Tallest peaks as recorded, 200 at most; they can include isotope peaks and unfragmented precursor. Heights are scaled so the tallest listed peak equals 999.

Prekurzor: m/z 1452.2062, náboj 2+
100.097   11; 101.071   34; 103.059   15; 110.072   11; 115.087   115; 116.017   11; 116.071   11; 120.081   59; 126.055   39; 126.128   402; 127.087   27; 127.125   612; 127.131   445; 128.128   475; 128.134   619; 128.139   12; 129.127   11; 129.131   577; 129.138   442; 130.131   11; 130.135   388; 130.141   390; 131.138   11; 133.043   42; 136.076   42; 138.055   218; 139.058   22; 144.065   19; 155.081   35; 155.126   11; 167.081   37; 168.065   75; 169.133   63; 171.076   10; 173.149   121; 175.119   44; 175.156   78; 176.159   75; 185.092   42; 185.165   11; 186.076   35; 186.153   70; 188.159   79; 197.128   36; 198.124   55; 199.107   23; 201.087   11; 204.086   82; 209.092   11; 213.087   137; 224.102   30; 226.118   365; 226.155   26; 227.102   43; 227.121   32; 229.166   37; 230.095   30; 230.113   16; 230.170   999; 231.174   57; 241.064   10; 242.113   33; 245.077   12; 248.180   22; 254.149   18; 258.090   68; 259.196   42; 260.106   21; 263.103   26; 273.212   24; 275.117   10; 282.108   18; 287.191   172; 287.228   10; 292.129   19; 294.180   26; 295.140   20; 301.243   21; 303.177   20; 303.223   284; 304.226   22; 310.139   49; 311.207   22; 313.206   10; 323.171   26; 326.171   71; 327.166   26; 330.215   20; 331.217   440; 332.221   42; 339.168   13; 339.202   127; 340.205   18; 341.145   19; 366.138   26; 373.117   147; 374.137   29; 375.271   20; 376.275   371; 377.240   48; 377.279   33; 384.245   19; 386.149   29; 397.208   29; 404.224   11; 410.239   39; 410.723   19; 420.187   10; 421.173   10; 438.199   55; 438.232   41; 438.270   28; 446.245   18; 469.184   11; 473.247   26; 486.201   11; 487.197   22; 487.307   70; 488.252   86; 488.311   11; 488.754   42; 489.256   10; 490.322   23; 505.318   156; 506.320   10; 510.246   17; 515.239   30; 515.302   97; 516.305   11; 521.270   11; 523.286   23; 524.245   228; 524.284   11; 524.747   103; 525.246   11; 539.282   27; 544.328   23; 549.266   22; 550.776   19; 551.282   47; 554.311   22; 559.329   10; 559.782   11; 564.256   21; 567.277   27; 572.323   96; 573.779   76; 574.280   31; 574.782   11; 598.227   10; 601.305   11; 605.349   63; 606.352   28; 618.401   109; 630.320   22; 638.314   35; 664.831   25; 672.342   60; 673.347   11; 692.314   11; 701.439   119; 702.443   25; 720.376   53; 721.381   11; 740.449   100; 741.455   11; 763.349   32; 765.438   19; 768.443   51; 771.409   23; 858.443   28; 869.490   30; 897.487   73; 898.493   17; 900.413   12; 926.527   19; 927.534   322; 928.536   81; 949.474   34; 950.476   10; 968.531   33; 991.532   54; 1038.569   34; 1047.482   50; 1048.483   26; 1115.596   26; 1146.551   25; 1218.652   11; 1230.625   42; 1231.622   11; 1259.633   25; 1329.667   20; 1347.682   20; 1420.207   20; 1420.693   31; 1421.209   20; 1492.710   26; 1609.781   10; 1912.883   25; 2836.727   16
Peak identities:
376.28 → y1+
505.32 → y2+
618.40 → y3+
765.44 → y4+
991.53 → y6+
331.22 → b1+
515.30 → b3+
572.32 → b4+
768.44 → b6+
897.49 → b7+
968.53 → b8+
1115.60 → b9+
1230.63 → b10+
1492.71 → b12+
1912.88 → b15+
701.44 → y4-CH4SO+
927.53 → y6-CH4SO+
1218.65 → y8-CH4SO+
554.31 → b4-H2O+
303.22 → a1+
487.31 → a3+
544.33 → a4+
740.45 → a6+
869.49 → a7+
1420.21 → p-CH4SO++
224.10 → int PSG-H2O
242.11 → int PSG
254.15 → int GPV
326.17 → int PVE
339.17 → int PSGP
374.14 → int PEM[Oxidation]
397.21 → int PVEA
421.17 → int EYQ
438.23 → int PSGPV
567.28 → int PSGPVE
101.07 → imm. Q
120.08 → imm. F
136.08 → imm. Y
230.17 → intact tag
126.13 → reporter
127.13 → reporter
127.13 → reporter
128.13 → reporter
128.13 → reporter
128.14 → reporter
129.13 → reporter
129.13 → reporter
129.14 → reporter
130.13 → reporter
130.14 → reporter
130.14 → reporter
131.14 → reporter
231.17 → intact tag 13C
304.23 → a1+ 13C
332.22 → b1+ 13C
377.28 → y1+ 13C
488.31 → a3+ 13C
506.32 → y2+ 13C
516.31 → b3+ 13C
702.44 → y4-CH4SO+ 13C
741.46 → a6+ 13C
898.49 → b7+ 13C
928.54 → y6-CH4SO+ 13C
1231.62 → b10+ 13C
Ranking:
* [TMT6plex]-TPSGPVEAFDFDEYQPEM[Oxidation]LEK[TMT6plex] (likely, 80%)
* [TMT6plex]-TPSGPVEAFDFDEYQP[Oxidation]EMLEK[TMT6plex] (unlikely, 20%)
Positional isomers that this scan does not fully resolve.
Protein match: Collagen alpha-3(VI) chain (COL6A3, P12111)
Position in protein: 1893-1913

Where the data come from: The sample was sourced from Homo sapiens. Cross-sectional case-control study comparing the corneal stroma proteome of eyes with low versus high myopia, using lenticules removed during small incision lenticule extraction surgery. Nine eyes per group were pooled into three mixtures per group, labelled with TMT and analysed together in one multiplex split into fractions; key proteins were validated by PRM. The sample: run type: fraction series; material: corneal stroma tissue (surgical lenticule); clinical group: myopia; tmt channels: low myopia (3 pools) and high myopia (3 pools); fraction: fraction 5. Digest: trypsin. Instrument = Q Exactive; fragmentation = HCD.